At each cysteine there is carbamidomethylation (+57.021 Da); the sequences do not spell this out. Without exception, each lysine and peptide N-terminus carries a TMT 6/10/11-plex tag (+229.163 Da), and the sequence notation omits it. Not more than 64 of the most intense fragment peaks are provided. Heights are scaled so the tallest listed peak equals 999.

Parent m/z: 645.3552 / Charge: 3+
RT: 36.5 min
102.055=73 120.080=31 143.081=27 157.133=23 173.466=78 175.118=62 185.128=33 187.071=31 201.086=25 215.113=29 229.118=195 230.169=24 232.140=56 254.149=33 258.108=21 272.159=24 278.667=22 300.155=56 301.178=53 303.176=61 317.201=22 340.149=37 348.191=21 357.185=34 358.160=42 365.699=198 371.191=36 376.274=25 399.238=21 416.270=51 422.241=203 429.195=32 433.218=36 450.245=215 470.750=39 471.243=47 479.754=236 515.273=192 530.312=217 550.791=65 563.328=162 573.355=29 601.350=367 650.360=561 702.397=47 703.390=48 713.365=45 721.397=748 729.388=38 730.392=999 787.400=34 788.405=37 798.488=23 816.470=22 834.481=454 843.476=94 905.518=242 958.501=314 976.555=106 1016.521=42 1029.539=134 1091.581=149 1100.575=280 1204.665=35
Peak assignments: y1 = 175.118, y2 = 232.140, y3 = 303.176, y4 = 450.245, y5 = 563.328, y6 = 650.360, y7 = 721.397, y8 = 834.481, y9 = 905.518, y10 = 976.555, y11 = 1091.581, y12 = 1204.665, b1 = 317.201, b2 = 416.270, b3 = 530.312, b4 = 601.350, b5 = 730.392, b6 = 843.476, b7 = 958.501, b8 = 1029.539, b9 = 1100.575, y2-NH3 = 215.113, y4-NH3 = 433.218, y7-H2O = 703.390, y8-H2O = 816.470, b5-NH3 = 713.365, a4 = 573.355, a5 = 702.397, internal AA = 143.081, internal AL-CO = 157.133, internal AL = 185.128, internal DA = 187.071, internal AE = 201.086, internal LD = 229.118, internal LAS-H2O = 254.149, internal DAA = 258.108, internal LAS = 272.159, internal LDA = 300.155, internal ELD-H2O = 340.149, internal SIF = 348.191, internal ELD = 358.160, internal LDAA = 371.191, internal AELD = 429.195, immonium E = 102.055, immonium F = 120.080, whole tag = 230.169
First choice: SVNAELDAALASIFAGR
Confidence: confident
Elemental formula: C82[13C]4H141N22[15N]O27
Calculated mass: 1933.0472 Da
Precursor mass error: -1.8 ppm
Bond coverage: 16 of 16
Protein: Ubiquitin ligase activity-like protein (CTHT_0025600, G0S608)
Residues: 155-171
Taxon: Chaetomium thermophilum
Neutral mass: 1933.044 Da
Residues whose order the peaks leave open: none

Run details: Sample organism: Thermochaetoides thermophila. Recorded for this sample: strain: CGMCC 3.17990; material: mycelium; medium: CCM medium; time: 3 days growth; temperature: 30, 50 and 55 °C mixed in one TMT set; fraction: 16. Proteins were proteolysed with trypsin. MS2 spectra: HCD, acquired on Q Exactive Plus.